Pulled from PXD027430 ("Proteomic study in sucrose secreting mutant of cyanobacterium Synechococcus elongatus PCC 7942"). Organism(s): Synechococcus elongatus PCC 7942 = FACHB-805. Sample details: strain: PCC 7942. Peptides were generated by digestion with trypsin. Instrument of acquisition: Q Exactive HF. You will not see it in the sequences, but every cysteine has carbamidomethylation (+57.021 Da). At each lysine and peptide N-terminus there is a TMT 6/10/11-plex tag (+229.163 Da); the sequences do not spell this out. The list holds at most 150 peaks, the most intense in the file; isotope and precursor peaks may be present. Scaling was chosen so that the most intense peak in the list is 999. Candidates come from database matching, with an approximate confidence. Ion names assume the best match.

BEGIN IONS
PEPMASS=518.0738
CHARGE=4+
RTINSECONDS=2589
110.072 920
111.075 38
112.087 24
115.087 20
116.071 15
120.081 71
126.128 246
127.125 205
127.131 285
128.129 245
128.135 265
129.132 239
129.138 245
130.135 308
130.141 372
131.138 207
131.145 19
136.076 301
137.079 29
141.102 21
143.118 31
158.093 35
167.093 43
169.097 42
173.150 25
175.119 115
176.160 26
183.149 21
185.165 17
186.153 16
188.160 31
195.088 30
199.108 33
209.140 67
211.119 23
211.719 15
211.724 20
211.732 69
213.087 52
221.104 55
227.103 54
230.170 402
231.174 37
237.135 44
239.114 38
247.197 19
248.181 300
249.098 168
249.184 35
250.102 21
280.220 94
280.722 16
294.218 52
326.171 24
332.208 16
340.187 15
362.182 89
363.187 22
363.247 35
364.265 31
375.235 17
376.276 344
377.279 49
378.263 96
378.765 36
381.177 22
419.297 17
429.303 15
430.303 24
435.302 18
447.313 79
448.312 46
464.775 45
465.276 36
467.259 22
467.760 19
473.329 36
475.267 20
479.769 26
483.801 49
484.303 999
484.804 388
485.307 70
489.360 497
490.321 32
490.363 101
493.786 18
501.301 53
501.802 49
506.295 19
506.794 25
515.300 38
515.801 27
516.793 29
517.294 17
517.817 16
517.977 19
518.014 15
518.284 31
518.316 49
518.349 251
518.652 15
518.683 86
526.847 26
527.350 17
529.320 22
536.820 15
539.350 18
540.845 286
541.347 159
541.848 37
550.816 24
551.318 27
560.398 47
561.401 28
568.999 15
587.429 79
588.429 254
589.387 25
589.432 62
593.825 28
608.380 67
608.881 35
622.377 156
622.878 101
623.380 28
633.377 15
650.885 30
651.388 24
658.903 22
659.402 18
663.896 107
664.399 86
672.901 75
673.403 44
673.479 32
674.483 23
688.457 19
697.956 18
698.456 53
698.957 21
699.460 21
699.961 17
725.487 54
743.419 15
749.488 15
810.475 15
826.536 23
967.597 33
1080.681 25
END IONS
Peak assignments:
y1 376.276
y2 489.360
y3 588.429
y4 725.487
y4^2+ 363.247
y5 826.536
b1 587.429
b1^2+ 294.218
b3^2+ 378.263
b5 967.597
b5^2+ 484.303
b6 1080.681
b6^2+ 540.845
b7^2+ 622.377
b8^2+ 672.901
b8-H2O^2+ 663.896
internal PA-CO 141.102
internal PA 169.097
internal HV-CO 209.140
internal TH-CO 211.119
internal PD 213.087
internal TH-H2O 221.104
internal HV 237.135
internal TH 239.114
internal PDI 326.171
internal PAPD 381.177
H immonium 110.072
Y immonium 136.076
cleaved tag 230.170
tag reporter 126.128
tag reporter 127.125
tag reporter 127.131
tag reporter 128.129
tag reporter 128.135
tag reporter 129.132
tag reporter 129.138
tag reporter 130.135
tag reporter 130.141
tag reporter 131.138
tag reporter 131.145
H immonium isotope 111.075
Y immonium isotope 137.079
cleaved tag isotope 231.174
y1 isotope 377.279
b3^2+ isotope 378.765
b5^2+ isotope 484.804
b5^2+ 2nd isotope 485.307
y2 isotope 490.363
b6^2+ isotope 541.347
b6^2+ 2nd isotope 541.848
y3 isotope 589.432
b7^2+ isotope 622.878
b7^2+ 2nd isotope 623.380
b8-H2O^2+ isotope 664.399
b8^2+ isotope 673.403
Peptide matches: {"KPAPDIYTHVLK": 0.99}
Mods: only the fixed ones | Mass error: +0.4 ppm | Share of listed intensity explained: 72% | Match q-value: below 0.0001 | Protein's organism: Synechococcus elongatus | Precursor neutral mass: 2068.266 Da | Residues the ladder does not order: P2-A3, P4-D5